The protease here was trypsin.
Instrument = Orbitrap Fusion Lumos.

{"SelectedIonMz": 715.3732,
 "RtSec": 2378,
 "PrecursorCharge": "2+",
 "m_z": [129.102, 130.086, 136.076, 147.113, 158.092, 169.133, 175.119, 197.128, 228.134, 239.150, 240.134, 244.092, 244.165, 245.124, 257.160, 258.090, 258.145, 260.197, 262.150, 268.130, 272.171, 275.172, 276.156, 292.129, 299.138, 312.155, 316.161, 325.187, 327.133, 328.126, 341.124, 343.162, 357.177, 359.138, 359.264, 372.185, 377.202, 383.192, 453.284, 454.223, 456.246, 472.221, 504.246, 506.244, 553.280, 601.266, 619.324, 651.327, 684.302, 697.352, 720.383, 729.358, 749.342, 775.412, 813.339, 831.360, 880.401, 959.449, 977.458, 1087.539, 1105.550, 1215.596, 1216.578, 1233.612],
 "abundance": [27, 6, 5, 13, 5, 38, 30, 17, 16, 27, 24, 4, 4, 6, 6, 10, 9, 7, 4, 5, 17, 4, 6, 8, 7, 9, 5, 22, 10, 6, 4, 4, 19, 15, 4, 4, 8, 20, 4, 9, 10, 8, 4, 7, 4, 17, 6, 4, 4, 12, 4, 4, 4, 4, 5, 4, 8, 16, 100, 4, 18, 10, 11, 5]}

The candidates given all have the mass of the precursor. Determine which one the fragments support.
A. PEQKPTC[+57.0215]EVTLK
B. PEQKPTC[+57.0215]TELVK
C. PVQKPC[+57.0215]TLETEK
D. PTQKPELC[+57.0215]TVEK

Option C. b and y ions matched to peaks: 2 for A, 2 for B, 14 for C and 2 for D.

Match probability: 99%
Fragment ions:
y8 977.458
a2 169.133
y1-H2O 129.102
b3 325.187
y9 1105.550
b2 197.128
PC[+57.0215]TLE internal 601.266
VQ internal 228.134
y8-H2O 959.449
PC[+57.0215]T internal 359.138
y1 147.113
y10-NH3 1216.578
PC[+57.0215] internal 258.090
y10-H2O 1215.596
y2-H2O 258.145
y7 880.401
y3 377.202
PC[+57.0215]TL internal 472.221
y4 506.244
QK internal 257.160
y5 619.324
y1-NH3 130.086
y2 276.156
y10 1233.612
y6 720.383
PC[+57.0215]T-H2O internal 341.124
y9 2+ 553.280
b4 453.284
y9-H2O 1087.539